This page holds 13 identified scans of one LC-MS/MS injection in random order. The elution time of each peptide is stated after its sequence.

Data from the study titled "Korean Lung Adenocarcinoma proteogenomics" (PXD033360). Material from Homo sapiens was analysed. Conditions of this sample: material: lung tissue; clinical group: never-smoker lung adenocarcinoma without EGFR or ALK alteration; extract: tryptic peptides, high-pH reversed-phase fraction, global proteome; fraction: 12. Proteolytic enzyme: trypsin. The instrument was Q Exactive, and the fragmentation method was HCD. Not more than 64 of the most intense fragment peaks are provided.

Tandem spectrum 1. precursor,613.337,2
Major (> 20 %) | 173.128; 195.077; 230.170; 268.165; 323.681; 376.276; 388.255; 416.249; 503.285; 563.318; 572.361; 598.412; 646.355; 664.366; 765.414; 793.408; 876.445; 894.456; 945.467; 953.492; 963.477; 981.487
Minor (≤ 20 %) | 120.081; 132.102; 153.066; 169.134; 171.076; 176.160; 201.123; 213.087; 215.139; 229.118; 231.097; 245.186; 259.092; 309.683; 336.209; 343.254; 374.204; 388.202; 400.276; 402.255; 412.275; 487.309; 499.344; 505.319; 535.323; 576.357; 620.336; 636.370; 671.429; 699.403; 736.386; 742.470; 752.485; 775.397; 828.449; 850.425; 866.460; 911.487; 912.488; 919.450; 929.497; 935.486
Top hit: (+229.16)-WFTETSII
Match confidence: 0.99
Assigned peaks: b4 = 793.408 | b2 = 563.318 | b3 = 664.366 | whole tag = 230.170 | b6-H2O = 963.477 | b1 = 416.249 | b3-H2O = 646.355 | b5 = 894.456 | b5-H2O = 876.445 | b6 = 981.487 | a4 = 765.414 | a6 = 953.492 | internal SI-CO = 173.128 | a1 = 388.255 | internal TE-H2O = 213.087 | a5 = 866.460 | a2 = 535.323 | internal SI = 201.123 | y1 = 132.102 | y2 = 245.186 | b4-H2O = 775.397 | imm F = 120.081 | a3 = 636.370 | internal TE = 231.097
RT (min): 180.5

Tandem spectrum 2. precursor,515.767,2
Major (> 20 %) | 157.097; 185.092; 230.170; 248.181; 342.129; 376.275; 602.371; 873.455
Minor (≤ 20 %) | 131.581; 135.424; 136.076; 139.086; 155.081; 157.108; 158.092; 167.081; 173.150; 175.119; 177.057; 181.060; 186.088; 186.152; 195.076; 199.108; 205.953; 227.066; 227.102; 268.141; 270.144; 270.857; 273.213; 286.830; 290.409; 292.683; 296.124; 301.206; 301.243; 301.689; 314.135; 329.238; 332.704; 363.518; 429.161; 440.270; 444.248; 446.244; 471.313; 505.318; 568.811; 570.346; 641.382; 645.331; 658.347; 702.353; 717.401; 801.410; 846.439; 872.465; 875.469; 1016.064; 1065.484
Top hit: SPEDPEK(+229.16)
Match confidence: 0.98
Assigned peaks: y3 = 602.371 | whole tag = 230.170 | y1 = 376.275 | a2 = 157.097 | internal PED = 342.129 | b2 = 185.092 | y2 = 505.318 | y4 = 717.401 | internal PE = 227.102 | internal PE-CO = 199.108 | y5 = 846.439 | b3-H2O = 296.124 | b4 = 429.161 | b3 = 314.135 | b2-H2O = 167.081
RT (min): 75.8

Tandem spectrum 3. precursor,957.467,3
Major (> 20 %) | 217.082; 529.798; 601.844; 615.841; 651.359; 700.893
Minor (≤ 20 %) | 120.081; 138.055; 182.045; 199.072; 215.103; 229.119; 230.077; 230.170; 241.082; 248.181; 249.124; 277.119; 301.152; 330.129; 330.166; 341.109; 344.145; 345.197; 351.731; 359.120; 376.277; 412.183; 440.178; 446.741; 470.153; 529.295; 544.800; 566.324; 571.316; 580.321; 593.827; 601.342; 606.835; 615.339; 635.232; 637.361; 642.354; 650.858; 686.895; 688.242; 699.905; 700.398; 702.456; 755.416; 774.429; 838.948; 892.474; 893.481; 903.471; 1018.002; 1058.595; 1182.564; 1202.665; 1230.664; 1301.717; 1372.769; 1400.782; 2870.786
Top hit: (+229.16)-DK(+229.16)PSGDTAAVFEEGGDVDDLLDM(+15.99)
Match confidence: 0.90
Assigned peaks: b9²⁺ = 651.359 | y2-CH4SO = 217.082 | b10²⁺ = 700.893 | b6²⁺ = 529.798 | b8²⁺ = 615.841 | y3-CH4SO = 330.166 | b11²⁺ = 774.429 | whole tag = 230.170 | b16²⁺ = 1018.002 | b7²⁺ = 580.321 | b12²⁺ = 838.948 | b9 = 1301.717 | b2 = 702.456 | b1 = 345.197 | imm F = 120.081 | b13²⁺ = 903.471 | internal FE = 277.119 | b6 = 1058.595 | b8 = 1230.664 | b19²⁺ = 1182.564 | b10 = 1400.782 | b7-H2O²⁺ = 571.316 | internal GGD = 230.077 | internal DDL = 344.145 | internal DVD = 330.129 | b8-H2O²⁺ = 606.835 | internal FE-CO = 249.124 | internal EGGD = 359.120 | b2²⁺ = 351.731 | internal DL = 229.119 | b9-H2O²⁺ = 642.354 | internal DV = 215.103
RT (min): 158.8

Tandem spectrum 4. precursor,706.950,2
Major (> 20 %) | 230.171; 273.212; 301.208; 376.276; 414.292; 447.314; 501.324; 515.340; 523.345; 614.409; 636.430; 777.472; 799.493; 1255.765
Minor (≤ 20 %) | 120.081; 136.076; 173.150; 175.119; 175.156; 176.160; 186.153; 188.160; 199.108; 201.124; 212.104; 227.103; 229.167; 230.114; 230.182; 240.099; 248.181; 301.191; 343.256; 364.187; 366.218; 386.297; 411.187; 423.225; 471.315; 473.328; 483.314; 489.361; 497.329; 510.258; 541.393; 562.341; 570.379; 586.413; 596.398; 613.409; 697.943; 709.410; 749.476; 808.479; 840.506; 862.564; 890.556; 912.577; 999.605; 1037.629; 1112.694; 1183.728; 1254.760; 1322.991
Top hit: (+229.16)-ALSLYLFK(+229.16)
Match confidence: 0.99
Assigned peaks: whole tag = 230.171 | b4 = 614.409 | y1 = 376.276 | b1 = 301.208 | b5 = 777.472 | b3 = 501.324 | b2 = 414.292 | y2 = 523.345 | y3 = 636.430 | y4 = 799.493 | a1 = 273.212 | b4-H2O = 596.398 | b6 = 890.556 | y6 = 999.605 | a4 = 586.413 | a2 = 386.297 | y7 = 1112.694 | b7 = 1037.629 | imm F = 120.081 | b3-H2O = 483.314 | a3 = 473.328 | a5 = 749.476 | y5 = 912.577 | imm Y = 136.076 | internal SLY = 364.187 | internal LS = 201.124 | p-H2O²⁺ = 697.943 | a6 = 862.564
RT (min): 170.7

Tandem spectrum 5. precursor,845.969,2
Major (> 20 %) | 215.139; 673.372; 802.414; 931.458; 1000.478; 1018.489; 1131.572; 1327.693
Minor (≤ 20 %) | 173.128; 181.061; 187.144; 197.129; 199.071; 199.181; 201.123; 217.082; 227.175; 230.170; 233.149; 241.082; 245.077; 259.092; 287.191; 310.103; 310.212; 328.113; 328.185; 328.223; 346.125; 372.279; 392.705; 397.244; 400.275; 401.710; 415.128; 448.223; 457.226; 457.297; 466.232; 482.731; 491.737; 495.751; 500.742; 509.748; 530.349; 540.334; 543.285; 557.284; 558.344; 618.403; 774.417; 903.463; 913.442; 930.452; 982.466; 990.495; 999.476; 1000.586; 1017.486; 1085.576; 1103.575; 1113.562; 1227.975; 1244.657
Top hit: (+229.16)-GLGTDEESILTLLT
Match confidence: 0.99
Assigned peaks: b8-H2O = 1000.478 | b8 = 1018.489 | b5 = 673.372 | b6 = 802.414 | b7 = 931.458 | b9 = 1131.572 | b11-H2O = 1327.693 | y2-H2O = 215.139 | b4 = 558.344 | b9-H2O = 1113.562 | a9 = 1103.575 | internal TD-H2O = 199.071 | b2 = 400.275 | whole tag = 230.170 | b3 = 457.297 | a7 = 903.463 | a8 = 990.495 | internal SI-CO = 173.128 | b10 = 1244.657 | internal DE = 245.077 | y3-H2O = 328.223 | internal IL-CO = 199.181 | internal SI = 201.123 | b1 = 287.191 | internal TDE-H2O = 328.113 | y2 = 233.149 | internal IL = 227.175 | internal EE-H2O = 241.082 | a6 = 774.417 | internal EE = 259.092 | a4 = 530.349 | a2 = 372.279 | internal TDE = 346.125 | b7-H2O = 913.442 | internal TD = 217.082 | b4-H2O = 540.334
RT (min): 181.5

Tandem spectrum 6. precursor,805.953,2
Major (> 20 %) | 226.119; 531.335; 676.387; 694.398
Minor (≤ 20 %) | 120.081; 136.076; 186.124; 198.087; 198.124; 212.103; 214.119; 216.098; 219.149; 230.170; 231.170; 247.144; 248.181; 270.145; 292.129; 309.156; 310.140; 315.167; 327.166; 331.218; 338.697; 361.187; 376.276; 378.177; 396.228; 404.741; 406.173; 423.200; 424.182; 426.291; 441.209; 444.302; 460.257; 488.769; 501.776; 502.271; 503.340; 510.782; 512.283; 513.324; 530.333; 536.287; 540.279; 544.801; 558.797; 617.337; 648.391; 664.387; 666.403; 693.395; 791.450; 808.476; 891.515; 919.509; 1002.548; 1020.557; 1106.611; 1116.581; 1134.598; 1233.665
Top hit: (+229.16)-TLSYPQTNVFVI
Match confidence: 0.99
Assigned peaks: b4 = 694.398 | b3 = 531.335 | b4-H2O = 676.387 | internal PQ = 226.119 | internal PQT-H2O = 309.156 | a4 = 666.403 | b6 = 919.509 | imm F = 120.081 | b8 = 1134.598 | internal VF-CO = 219.149 | b3-H2O = 513.324 | b2 = 444.302 | whole tag = 230.170 | internal TN = 216.098 | internal PQTN = 441.209 | internal VF = 247.144 | internal PQTNV = 540.279 | b1 = 331.218 | internal PQT = 327.166 | b7 = 1020.557 | internal TNV = 315.167 | b7-H2O = 1002.548 | imm Y = 136.076 | a6 = 891.515 | y2 = 231.170 | internal NVFV = 460.257 | b9 = 1233.665 | a3 = 503.340 | internal NV-CO = 186.124 | b5 = 791.450 | b8-H2O = 1116.581 | internal PQ-CO = 198.124 | internal NV = 214.119 | internal TN-H2O = 198.087 | a8 = 1106.611 | b2-H2O = 426.291 | internal NVF = 361.187
RT (min): 177.8

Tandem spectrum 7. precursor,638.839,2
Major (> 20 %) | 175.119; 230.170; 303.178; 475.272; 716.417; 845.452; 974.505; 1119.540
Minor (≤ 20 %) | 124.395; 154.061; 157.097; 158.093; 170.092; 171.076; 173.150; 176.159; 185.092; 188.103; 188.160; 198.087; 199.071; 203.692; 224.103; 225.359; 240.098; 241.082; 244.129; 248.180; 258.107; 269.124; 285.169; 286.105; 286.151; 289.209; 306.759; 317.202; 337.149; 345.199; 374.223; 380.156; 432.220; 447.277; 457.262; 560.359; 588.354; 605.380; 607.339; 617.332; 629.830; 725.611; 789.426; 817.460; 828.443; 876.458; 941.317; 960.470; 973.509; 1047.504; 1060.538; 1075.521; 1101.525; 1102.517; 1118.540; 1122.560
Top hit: (+229.16)-SGTLQEEQR
Match confidence: 0.99
Assigned peaks: y2 = 303.178 | y1 = 175.119 | whole tag = 230.170 | b5 = 716.417 | b6 = 845.452 | b7 = 974.505 | b3 = 475.272 | b4 = 588.354 | y3 = 432.220 | y8 = 960.470 | y2-NH3 = 286.151 | a6 = 817.460 | b1 = 317.202 | a4 = 560.359 | p-H2O²⁺ = 629.830 | internal QE-H2O = 240.098 | y1-NH3 = 158.093 | b2 = 374.223 | a3 = 447.277 | b3-H2O = 457.262 | a1 = 289.209 | y2-H2O = 285.169 | internal QE = 258.107
RT (min): 80.4

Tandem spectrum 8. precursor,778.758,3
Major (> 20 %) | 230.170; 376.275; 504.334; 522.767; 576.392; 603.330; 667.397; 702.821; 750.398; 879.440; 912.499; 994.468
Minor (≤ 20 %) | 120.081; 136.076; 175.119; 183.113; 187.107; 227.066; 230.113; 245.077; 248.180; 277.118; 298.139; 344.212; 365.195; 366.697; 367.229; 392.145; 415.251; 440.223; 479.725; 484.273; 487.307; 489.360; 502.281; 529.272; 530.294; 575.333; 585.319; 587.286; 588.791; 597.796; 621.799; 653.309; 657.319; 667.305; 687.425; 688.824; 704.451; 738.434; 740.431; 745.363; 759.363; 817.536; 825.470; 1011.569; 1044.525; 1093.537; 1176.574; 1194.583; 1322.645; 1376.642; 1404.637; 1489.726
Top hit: (+229.16)-GNRGDSIDQ(+0.98)C(+57.02)ALIQSIK(+229.16)
Match confidence: 0.99
Assigned peaks: y1 = 376.275 | whole tag = 230.170 | b8²⁺ = 522.767 | b11²⁺ = 702.821 | y3 = 576.392 | b10²⁺ = 667.305 | y4 = 704.451 | b12²⁺ = 759.363 | y5 = 817.536 | y2 = 489.360 | b5²⁺ = 365.195 | y4-NH3²⁺ = 344.212 | y4-NH3 = 687.425 | b9²⁺ = 587.286 | b8 = 1044.525 | a11 = 1376.642 | b11 = 1404.637
RT (min): 147.2

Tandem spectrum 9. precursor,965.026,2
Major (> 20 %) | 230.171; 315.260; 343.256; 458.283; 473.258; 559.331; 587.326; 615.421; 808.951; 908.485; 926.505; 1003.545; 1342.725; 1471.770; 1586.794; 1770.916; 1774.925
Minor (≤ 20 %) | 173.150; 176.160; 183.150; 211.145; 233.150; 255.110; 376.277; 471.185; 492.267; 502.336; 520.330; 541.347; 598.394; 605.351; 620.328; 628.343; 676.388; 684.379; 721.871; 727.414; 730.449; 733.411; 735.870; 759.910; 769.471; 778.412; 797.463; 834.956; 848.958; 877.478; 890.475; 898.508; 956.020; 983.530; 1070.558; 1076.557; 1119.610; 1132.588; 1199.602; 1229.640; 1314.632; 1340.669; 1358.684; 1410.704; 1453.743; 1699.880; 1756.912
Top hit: (+229.16)-IDEPLEGSEDRIITI
Match confidence: 0.99
Assigned peaks: b2 = 458.283 | whole tag = 230.171 | y12 = 1342.725 | b3 = 587.326 | y5 = 615.421 | y13 = 1471.770 | a1 = 315.260 | y9 = 1003.545 | b6 = 926.505 | y14 = 1586.794 | b1 = 343.256 | a3 = 559.331 | b11²⁺ = 735.870 | y6 = 730.449 | b5 = 797.463 | b10 = 1314.632 | b13²⁺ = 848.958 | b4 = 684.379 | internal PL-CO = 183.150 | y10 = 1132.588 | b14-H2O²⁺ = 890.475 | b7 = 983.530 | a5 = 769.471 | b9 = 1199.602 | internal PL = 211.145 | y2 = 233.150 | p-H2O²⁺ = 956.020 | y5-NH3 = 598.394 | a6 = 898.508 | b8 = 1070.558
RT (min): 164.1

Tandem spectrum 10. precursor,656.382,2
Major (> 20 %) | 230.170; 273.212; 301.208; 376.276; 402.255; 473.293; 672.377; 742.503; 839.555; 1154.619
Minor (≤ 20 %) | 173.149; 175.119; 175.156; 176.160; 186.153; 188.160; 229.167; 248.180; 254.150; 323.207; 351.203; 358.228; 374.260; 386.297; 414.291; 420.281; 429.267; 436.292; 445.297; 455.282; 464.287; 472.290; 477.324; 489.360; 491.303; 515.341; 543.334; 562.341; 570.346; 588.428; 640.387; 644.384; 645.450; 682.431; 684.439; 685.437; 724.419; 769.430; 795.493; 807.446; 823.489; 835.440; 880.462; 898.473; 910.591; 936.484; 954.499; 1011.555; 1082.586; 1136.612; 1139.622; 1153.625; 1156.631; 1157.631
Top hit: (+229.16)-ALEEYTK(+229.16)
Match confidence: 0.99
Assigned peaks: whole tag = 230.170 | y1 = 376.276 | b1 = 301.208 | a1 = 273.212 | b4 = 672.377 | b3 = 543.334 | y3 = 640.387 | y2 = 477.324 | b2 = 414.291 | y4 = 769.430 | y6 = 1011.555 | b5 = 835.440 | y5 = 898.473 | a2 = 386.297 | a4 = 644.384 | a3 = 515.341 | a5 = 807.446 | b6 = 936.484 | y5-H2O = 880.462
RT (min): 121.3

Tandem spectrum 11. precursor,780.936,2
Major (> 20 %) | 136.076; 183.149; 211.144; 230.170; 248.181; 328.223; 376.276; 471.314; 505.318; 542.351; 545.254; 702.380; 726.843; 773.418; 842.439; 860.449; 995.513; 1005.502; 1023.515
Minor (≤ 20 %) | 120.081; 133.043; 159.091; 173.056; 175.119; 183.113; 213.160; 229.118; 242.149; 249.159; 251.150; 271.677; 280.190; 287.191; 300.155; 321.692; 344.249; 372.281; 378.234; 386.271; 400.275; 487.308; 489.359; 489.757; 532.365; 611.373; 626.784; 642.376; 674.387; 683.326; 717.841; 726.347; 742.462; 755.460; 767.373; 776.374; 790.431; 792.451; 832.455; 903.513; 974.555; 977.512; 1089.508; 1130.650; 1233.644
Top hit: (+229.16)-GLAAC(+57.02)ASYPIPLV
Match confidence: 0.99
Assigned peaks: b7 = 860.449 | whole tag = 230.170 | y3 = 328.223 | imm Y = 136.076 | b7-H2O = 842.439 | b4 = 542.351 | b5 = 702.380 | b8-H2O = 1005.502 | b8 = 1023.515 | b3 = 471.314 | b6 = 773.418 | a8 = 995.513 | b2 = 400.275 | a7 = 832.455 | a5 = 674.387 | a2 = 372.281 | imm C(cam) = 133.043 | b10 = 1233.644 | b1 = 287.191 | y2-H2O = 213.160
RT (min): 177.0

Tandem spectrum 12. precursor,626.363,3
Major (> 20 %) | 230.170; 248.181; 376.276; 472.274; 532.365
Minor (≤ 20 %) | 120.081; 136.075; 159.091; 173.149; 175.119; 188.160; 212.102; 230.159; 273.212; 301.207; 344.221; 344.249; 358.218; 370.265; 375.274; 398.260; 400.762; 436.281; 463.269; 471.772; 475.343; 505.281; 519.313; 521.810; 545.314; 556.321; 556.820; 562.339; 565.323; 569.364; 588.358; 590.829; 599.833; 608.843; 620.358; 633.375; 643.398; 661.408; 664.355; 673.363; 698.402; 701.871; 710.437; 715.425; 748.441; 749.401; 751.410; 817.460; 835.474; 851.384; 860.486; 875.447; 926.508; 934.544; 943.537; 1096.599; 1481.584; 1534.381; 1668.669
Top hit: (+229.16)-RLSEIDVSSEGVK(+229.16)
Match confidence: 0.99
Assigned peaks: b6²⁺ = 472.274 | whole tag = 230.170 | y1 = 376.276 | y3 = 532.365 | b6 = 943.537 | y6 = 835.474 | b4²⁺ = 358.218 | y5 = 748.441 | b6-NH3 = 926.508 | b4-NH3 = 698.402 | y4 = 661.408 | b4 = 715.425 | b6-H2O²⁺ = 463.269 | y2 = 475.343 | y4-H2O = 643.398 | b8²⁺ = 565.323 | b7²⁺ = 521.810 | b9-H2O²⁺ = 599.833 | y7 = 934.544 | b11²⁺ = 701.871 | b8-NH3²⁺ = 556.820 | b8-H2O²⁺ = 556.321 | b10²⁺ = 673.363 | b9²⁺ = 608.843 | b10-H2O²⁺ = 664.355 | b3-NH3 = 569.364 | p-H2O³⁺ = 620.358 | b12²⁺ = 751.410 | y6-H2O = 817.460
RT (min): 123.3

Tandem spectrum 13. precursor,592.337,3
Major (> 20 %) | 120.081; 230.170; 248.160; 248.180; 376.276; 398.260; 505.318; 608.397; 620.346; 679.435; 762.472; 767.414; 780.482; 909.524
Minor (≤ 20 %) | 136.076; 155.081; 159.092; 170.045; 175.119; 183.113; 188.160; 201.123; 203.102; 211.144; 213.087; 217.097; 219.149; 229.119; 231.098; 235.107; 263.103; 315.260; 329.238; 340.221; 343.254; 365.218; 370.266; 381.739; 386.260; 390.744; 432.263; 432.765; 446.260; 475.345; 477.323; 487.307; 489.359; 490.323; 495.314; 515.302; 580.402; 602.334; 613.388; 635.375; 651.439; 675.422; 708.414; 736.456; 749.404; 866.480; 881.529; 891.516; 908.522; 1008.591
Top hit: (+229.16)-PAPLATEVFDEK(+229.16)
Match confidence: 0.99
Assigned peaks: b2 = 398.260 | whole tag = 230.170 | y2 = 505.318 | b4 = 608.397 | y3 = 620.346 | y1 = 376.276 | b7 = 909.524 | y4 = 767.414 | b5 = 679.435 | imm F = 120.081 | b6-H2O = 762.472 | b6 = 780.482 | y2-H2O = 487.307 | a4 = 580.402 | a5 = 651.439 | a7 = 881.529 | y5 = 866.480 | b7-H2O = 891.516 | a2 = 370.266 | internal TE = 231.098 | internal TE-H2O = 213.087 | b3 = 495.314 | internal FD = 263.103 | internal EV-CO = 201.123 | internal FD-CO = 235.107 | b8 = 1008.591 | internal TE-CO = 203.102 | y3-H2O = 602.334 | internal EV = 229.119 | y4-H2O = 749.404 | internal PL = 211.144
RT (min): 157.3